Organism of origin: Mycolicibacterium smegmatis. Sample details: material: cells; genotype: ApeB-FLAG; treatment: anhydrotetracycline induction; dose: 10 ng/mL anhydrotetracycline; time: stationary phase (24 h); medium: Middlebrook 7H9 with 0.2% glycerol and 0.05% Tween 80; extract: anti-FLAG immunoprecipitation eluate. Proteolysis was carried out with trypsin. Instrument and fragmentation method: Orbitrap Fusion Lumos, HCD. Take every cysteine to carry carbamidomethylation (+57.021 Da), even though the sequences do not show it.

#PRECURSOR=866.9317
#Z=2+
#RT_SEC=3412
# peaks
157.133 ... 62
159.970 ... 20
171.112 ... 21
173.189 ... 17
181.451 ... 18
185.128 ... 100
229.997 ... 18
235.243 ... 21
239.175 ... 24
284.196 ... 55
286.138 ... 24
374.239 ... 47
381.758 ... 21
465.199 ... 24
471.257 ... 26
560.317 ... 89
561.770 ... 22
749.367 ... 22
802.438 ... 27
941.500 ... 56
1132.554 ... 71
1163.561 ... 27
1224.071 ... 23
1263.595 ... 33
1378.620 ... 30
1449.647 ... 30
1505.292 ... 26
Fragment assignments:
374.239 y3
560.317 y4
802.438 y6
1132.554 y9
1263.595 y10
1378.620 y11
1449.647 y12
185.128 b2
284.196 b3
157.133 a2
171.112 int(VA)
286.138 int(VAD)
Top candidate: ALVADMSDQEIWNLK (prob. 0.99)
Modified residues: none; Precursor mass error: -0.8 ppm; Cleavages seen: 8 of 14; Protein's organism: Mycolicibacterium smegmatis; Residues whose order the peaks leave open: A1-L2, S7-Q9, E10-I11, N13-K15